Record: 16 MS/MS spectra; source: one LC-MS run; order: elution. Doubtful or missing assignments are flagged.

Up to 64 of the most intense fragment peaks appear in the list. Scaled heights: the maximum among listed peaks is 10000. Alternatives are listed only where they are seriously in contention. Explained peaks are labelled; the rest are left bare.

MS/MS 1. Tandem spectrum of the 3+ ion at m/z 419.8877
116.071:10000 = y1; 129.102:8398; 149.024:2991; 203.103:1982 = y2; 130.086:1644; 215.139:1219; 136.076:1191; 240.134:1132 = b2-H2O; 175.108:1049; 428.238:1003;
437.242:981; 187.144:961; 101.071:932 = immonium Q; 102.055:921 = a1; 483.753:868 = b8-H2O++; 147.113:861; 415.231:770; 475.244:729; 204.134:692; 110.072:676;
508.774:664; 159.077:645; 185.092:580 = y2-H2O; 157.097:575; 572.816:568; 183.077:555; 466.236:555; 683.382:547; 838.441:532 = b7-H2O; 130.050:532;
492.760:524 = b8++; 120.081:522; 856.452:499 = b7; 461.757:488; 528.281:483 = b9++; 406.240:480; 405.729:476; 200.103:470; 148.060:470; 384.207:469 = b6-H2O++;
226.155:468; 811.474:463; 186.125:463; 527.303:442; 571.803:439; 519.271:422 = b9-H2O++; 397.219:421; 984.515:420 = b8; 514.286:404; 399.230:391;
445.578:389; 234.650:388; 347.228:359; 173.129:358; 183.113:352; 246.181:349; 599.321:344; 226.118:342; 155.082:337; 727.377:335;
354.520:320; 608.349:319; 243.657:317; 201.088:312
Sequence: EKERIEAQASP (highly likely, 90%)
PTMs: none
Precursor mass error: +4.1 ppm
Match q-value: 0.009
Order not fixed by the main ion series: E1-A7

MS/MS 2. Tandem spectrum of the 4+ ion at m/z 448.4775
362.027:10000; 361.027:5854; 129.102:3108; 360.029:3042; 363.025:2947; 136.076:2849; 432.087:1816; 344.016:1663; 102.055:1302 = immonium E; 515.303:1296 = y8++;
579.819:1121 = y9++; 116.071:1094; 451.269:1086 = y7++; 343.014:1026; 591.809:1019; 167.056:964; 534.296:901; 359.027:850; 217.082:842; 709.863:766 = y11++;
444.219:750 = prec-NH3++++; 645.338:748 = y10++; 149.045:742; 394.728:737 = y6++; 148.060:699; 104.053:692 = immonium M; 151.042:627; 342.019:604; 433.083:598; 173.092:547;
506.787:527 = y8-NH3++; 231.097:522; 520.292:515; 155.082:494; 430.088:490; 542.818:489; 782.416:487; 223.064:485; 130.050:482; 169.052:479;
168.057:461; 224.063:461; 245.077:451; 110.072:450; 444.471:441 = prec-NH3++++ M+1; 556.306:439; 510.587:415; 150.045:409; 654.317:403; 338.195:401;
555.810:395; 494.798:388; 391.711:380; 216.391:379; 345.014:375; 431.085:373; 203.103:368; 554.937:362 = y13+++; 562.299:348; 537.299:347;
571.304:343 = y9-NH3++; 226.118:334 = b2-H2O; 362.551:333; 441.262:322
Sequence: KDEEMEQIKRNSQR (highly likely, 90%)
PTMs: none
Precursor mass error: +3.8 ppm
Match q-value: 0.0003
Order not fixed by the main ion series: D2-E3, K9-R14

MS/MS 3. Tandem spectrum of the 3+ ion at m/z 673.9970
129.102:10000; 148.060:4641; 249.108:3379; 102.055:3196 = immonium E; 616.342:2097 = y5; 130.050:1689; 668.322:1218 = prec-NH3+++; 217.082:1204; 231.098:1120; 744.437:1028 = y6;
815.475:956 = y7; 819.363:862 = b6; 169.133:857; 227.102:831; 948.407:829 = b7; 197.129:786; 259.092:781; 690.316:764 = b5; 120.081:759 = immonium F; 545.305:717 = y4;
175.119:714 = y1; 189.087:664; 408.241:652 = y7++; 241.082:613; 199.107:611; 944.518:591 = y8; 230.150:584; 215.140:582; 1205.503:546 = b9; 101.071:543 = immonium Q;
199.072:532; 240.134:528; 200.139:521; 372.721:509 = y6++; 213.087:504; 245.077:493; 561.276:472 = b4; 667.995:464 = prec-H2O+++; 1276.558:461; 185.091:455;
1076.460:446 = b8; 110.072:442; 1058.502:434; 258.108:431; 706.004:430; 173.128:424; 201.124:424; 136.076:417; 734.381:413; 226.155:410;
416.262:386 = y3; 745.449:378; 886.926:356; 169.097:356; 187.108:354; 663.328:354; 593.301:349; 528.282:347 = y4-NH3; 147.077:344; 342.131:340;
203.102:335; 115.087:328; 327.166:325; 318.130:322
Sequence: REQFEEEQEAKAELQR (almost certain, 99%)
PTMs: none
Precursor mass error: +1.7 ppm
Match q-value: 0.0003
Order not fixed by the main ion series: R1-F4, L14-Q15

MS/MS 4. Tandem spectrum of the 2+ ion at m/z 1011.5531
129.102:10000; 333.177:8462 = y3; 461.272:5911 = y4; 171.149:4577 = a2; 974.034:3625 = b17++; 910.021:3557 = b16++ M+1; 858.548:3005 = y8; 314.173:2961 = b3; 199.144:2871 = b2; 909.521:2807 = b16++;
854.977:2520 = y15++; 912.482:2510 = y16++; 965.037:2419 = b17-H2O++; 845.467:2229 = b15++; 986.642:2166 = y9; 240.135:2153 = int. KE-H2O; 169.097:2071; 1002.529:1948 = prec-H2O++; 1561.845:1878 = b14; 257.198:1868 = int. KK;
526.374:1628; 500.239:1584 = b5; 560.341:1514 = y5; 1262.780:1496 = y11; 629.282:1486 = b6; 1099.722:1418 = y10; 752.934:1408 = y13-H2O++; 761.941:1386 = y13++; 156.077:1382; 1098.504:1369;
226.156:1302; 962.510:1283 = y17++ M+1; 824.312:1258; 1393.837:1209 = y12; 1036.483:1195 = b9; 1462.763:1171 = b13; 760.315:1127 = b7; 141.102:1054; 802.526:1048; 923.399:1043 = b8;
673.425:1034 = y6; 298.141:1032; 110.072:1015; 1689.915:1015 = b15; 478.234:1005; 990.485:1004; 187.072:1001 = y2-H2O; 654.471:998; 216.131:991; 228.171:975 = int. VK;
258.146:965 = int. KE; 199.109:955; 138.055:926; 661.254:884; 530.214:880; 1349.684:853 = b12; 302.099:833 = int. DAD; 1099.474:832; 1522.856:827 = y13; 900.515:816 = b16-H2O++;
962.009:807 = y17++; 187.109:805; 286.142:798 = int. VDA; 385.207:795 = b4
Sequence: VVDADEMYLKGKLVKKEG (almost certain, 99%)
PTMs: none
Precursor mass error: +2.4 ppm
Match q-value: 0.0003
Order not fixed by the main ion series: G11-K12

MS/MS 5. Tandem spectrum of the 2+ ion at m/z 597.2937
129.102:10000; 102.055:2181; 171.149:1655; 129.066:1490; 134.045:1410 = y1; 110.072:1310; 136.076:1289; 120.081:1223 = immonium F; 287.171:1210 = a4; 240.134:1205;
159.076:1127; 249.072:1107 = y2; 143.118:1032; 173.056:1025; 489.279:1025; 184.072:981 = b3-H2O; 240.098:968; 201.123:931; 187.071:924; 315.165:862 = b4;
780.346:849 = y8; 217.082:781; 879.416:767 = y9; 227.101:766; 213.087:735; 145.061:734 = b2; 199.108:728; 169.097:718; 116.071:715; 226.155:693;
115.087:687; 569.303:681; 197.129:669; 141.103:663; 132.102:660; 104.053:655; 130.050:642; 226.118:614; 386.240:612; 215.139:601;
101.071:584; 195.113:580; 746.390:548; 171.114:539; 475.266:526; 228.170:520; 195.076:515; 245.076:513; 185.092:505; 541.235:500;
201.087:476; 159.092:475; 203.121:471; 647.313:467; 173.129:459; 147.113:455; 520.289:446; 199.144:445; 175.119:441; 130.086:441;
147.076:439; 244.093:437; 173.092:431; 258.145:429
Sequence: GSGLVKAGFAGDD (highly likely, 90%)
PTMs: none
Precursor mass error: +0.4 ppm
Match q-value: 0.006
Order not fixed by the main ion series: G1-S2, G3-L4, K6-G11

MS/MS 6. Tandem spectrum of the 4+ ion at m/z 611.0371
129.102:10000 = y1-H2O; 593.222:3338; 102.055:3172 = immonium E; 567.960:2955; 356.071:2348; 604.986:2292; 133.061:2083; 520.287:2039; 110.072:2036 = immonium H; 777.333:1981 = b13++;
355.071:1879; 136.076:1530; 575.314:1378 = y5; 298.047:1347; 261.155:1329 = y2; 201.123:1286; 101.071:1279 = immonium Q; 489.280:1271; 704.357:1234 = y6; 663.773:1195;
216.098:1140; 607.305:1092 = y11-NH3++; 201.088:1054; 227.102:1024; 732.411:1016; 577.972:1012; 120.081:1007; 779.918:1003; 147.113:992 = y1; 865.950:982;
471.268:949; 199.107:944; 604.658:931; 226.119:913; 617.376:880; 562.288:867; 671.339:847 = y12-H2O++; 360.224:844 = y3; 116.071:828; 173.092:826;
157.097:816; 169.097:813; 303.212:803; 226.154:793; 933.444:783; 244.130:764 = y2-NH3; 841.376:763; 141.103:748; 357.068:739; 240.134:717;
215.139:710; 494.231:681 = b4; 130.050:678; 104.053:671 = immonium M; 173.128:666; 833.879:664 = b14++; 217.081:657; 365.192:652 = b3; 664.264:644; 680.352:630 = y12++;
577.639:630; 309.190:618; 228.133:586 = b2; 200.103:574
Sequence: VQHEMEEAQERADIAESQVNK (highly likely, 90%)
PTMs: none
Precursor mass error: -3.9 ppm
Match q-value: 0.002
Order not fixed by the main ion series: V1-Q2, M5-Q9, E10-D13, S17-Q18

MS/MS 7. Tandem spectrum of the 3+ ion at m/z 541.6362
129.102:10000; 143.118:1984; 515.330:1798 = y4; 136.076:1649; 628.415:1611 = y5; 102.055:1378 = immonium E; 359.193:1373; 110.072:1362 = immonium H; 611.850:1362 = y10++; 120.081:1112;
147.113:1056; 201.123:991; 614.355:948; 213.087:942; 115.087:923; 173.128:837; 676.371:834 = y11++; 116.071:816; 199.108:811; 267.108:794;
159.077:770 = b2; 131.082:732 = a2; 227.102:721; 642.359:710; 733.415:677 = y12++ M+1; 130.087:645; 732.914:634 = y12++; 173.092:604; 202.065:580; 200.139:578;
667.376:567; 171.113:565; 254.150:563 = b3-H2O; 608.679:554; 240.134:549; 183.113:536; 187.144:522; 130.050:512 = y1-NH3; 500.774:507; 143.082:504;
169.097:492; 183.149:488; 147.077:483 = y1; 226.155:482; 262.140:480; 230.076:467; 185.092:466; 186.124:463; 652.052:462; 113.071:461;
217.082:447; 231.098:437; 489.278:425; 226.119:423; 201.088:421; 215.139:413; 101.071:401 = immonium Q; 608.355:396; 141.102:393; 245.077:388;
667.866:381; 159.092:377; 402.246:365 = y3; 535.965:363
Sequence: GTLEHEEAKILRVQ (almost certain, 99%)
PTMs: none
Precursor mass error: +4.9 ppm
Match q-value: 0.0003
Order not fixed by the main ion series: G1-T2, H5-K9, R12-V13

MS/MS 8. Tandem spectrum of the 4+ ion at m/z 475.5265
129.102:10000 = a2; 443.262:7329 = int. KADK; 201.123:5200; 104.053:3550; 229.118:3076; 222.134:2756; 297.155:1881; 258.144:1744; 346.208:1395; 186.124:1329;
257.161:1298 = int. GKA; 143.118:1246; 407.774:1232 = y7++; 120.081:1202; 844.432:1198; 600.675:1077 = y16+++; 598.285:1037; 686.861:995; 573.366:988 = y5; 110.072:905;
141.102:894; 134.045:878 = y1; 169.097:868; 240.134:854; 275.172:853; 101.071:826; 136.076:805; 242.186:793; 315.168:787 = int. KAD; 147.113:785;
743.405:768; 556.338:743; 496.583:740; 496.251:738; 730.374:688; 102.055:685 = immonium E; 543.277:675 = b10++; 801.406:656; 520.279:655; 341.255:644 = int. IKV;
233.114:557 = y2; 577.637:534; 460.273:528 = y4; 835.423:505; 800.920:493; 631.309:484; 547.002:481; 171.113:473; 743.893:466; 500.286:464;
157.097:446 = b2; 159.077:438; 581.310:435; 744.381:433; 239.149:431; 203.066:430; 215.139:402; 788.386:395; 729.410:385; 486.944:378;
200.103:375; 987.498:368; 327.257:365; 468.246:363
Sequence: VGKADKEIEDLKIKVVD (highly likely, 90%)
PTMs: none
Precursor mass error: +2.3 ppm
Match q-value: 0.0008
Order not fixed by the main ion series: K3-D10, L11-K12, K14-V15

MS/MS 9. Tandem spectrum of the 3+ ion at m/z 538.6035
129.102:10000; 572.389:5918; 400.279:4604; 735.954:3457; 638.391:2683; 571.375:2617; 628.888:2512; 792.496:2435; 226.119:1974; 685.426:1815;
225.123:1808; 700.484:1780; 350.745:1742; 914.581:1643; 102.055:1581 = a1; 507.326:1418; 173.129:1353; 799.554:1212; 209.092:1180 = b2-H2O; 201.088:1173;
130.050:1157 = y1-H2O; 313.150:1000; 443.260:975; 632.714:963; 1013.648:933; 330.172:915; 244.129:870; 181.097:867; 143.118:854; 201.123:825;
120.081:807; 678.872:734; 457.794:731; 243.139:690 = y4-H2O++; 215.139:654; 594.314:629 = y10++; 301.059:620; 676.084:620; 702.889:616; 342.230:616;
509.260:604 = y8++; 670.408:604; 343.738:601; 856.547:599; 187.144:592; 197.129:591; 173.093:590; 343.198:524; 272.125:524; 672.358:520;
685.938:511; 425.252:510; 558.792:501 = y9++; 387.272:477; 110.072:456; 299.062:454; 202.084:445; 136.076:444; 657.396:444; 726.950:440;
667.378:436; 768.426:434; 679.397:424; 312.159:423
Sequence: EPAEAVGDWRKNIE (about even, 60%)

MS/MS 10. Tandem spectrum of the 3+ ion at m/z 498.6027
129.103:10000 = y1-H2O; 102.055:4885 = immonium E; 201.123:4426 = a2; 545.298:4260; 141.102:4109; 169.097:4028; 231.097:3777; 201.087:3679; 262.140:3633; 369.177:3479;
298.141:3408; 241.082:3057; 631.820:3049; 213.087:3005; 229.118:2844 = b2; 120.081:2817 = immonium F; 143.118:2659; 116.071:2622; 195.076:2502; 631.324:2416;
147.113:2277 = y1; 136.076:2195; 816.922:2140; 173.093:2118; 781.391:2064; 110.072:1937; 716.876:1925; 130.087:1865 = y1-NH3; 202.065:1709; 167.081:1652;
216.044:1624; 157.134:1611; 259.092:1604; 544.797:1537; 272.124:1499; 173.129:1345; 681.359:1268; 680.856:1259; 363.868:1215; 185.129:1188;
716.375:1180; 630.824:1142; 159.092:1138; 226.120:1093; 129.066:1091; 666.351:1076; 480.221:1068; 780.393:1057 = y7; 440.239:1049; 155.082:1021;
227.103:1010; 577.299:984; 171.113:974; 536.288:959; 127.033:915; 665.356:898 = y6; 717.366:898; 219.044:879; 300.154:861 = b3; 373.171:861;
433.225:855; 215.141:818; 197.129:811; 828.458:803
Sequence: VEALTSLDGEFKGK (highly likely, 90%)
PTMs: none
Precursor mass error: +6.0 ppm
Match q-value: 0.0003
Order not fixed by the main ion series: V1-E2, L4-L7, G9-G13

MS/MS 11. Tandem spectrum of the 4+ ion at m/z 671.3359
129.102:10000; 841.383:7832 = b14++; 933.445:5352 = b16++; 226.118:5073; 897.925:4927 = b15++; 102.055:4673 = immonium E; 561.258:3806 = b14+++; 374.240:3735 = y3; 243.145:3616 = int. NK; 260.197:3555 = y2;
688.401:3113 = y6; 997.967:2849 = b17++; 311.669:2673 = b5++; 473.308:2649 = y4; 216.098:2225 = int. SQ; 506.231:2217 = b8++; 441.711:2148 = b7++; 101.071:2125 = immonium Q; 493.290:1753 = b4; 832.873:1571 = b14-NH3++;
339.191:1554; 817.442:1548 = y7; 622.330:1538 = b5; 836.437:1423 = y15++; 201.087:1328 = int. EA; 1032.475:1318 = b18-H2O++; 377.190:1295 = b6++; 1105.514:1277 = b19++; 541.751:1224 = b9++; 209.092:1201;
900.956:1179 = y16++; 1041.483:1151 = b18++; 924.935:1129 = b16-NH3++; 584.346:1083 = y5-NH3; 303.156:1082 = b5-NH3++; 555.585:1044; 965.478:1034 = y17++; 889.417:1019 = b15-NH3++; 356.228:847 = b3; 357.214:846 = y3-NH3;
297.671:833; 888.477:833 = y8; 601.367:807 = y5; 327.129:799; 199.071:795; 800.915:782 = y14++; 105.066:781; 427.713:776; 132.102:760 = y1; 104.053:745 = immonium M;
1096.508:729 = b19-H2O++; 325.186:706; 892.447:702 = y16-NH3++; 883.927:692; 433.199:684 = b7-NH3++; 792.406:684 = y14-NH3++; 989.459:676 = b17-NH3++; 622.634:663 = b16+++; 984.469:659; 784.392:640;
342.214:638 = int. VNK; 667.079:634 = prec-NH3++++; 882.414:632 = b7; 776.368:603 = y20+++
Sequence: KVQHEMEEAQERADIAESQVNKL (almost certain, 99%)
PTMs: none
Precursor mass error: +2.5 ppm
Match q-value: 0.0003
Order not fixed by the main ion series: K1-Q3, Q10-D14

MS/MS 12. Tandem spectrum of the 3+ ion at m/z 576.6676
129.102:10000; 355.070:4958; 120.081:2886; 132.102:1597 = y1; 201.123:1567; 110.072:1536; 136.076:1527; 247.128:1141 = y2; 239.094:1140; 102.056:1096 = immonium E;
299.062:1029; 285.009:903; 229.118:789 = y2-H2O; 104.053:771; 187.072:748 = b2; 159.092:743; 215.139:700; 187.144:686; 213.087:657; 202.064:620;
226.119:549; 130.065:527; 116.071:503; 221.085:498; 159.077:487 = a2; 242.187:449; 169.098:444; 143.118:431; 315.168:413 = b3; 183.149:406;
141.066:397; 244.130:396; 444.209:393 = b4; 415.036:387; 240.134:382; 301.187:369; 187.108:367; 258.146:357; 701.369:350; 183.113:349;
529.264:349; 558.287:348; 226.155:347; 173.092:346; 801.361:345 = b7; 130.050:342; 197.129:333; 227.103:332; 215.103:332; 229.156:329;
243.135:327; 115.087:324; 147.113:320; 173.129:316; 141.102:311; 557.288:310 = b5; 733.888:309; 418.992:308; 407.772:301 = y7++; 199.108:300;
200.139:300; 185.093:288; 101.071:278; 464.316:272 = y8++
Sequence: ADKEIEDLKIKVVDL (highly likely, 90%)
PTMs: none
Precursor mass error: +5.4 ppm
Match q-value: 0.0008
Order not fixed by the main ion series: A1-D2, E6-D7, K9-V13

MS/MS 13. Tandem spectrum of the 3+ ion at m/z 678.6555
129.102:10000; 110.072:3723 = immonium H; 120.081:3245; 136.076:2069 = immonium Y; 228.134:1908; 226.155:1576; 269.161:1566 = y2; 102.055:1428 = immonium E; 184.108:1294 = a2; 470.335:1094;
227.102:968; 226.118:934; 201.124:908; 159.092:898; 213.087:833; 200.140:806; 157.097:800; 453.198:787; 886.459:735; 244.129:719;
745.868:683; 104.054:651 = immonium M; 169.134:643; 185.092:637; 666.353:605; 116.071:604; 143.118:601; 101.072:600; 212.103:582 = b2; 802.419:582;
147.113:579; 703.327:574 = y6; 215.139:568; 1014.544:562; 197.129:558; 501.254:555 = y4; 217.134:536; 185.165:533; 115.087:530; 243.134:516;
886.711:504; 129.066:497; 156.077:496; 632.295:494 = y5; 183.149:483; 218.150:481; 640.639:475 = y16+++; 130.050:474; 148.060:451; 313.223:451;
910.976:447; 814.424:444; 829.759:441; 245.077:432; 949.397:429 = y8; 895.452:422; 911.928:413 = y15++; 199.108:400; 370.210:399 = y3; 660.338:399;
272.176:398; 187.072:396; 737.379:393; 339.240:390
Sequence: NPPKYDKIEDMAMMTHL (highly likely, 90%)
PTMs: none
Precursor mass error: +1.3 ppm
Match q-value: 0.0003
Order not fixed by the main ion series: P3-E9, D10-M11, H16-L17

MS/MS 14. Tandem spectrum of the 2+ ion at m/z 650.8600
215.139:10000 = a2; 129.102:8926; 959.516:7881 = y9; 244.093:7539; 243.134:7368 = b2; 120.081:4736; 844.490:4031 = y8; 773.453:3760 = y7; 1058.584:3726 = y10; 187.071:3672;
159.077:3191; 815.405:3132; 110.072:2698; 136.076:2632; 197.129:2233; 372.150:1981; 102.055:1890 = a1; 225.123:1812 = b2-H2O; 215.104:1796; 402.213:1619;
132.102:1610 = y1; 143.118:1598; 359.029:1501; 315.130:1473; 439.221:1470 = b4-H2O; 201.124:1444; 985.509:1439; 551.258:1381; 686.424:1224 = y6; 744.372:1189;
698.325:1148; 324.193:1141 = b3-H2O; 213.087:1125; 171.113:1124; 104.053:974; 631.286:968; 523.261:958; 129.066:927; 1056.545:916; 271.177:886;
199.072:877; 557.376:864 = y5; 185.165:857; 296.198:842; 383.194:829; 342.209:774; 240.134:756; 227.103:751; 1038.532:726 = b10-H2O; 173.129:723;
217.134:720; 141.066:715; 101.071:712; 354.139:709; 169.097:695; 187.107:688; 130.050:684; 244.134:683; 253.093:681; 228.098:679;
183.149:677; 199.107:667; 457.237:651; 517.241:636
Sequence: ELVDASERVGLL (almost certain, 99%)
PTMs: none
Precursor mass error: +1.5 ppm
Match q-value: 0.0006
Order not fixed by the main ion series: E1-L2, R8-L11

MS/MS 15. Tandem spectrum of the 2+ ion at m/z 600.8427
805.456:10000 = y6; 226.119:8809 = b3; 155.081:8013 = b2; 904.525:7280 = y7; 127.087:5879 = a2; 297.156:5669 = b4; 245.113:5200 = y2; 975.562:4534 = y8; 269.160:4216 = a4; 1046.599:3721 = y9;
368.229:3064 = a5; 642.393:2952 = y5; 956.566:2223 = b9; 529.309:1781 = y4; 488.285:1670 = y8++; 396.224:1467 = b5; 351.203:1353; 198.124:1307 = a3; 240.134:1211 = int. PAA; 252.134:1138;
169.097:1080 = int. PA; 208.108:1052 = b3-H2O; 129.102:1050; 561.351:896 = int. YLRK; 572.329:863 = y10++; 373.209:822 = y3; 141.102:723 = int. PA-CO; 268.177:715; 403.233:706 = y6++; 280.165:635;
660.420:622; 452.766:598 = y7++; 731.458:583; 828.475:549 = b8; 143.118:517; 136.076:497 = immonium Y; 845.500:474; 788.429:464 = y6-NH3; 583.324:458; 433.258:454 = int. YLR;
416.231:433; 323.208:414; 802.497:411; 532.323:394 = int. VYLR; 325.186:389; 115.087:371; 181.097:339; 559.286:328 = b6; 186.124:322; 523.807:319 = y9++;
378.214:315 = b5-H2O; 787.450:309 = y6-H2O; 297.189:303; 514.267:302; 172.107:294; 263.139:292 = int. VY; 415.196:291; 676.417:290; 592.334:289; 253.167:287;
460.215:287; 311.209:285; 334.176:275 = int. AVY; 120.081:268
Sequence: GPAAVYLRKPE (almost certain, 99%)
PTMs: none
Precursor mass error: +3.8 ppm
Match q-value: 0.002
Order not fixed by the main ion series: P10-E11

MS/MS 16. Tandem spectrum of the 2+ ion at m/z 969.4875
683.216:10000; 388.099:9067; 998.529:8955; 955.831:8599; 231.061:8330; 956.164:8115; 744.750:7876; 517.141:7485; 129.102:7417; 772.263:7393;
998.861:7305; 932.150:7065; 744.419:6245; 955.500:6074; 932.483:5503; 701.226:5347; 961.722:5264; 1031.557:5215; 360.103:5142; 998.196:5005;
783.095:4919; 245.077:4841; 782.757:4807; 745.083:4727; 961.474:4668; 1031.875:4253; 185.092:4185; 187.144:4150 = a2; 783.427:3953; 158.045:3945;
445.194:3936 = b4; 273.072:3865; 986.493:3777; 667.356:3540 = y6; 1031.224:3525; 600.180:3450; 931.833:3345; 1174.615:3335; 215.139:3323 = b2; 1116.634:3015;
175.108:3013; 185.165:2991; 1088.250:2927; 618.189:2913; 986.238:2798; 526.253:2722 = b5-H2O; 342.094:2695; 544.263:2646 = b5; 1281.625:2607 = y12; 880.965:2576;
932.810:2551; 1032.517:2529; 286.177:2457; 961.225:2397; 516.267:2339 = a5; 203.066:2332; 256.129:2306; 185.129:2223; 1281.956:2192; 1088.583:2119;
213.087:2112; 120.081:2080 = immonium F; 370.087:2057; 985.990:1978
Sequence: TLDDVIQTGVDNPGHPFI (highly likely, 90%)
PTMs: none
Precursor mass error: +3.8 ppm
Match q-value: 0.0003
Order not fixed by the main ion series: T1-L2, Q7-N12, P13-I18

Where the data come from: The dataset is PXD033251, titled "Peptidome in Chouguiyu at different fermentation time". The sample was obtained from Siniperca chuatsi. These peptides were analyzed without prior protease digestion. The spectra come from Q Exactive HF, and fragmentation was by HCD.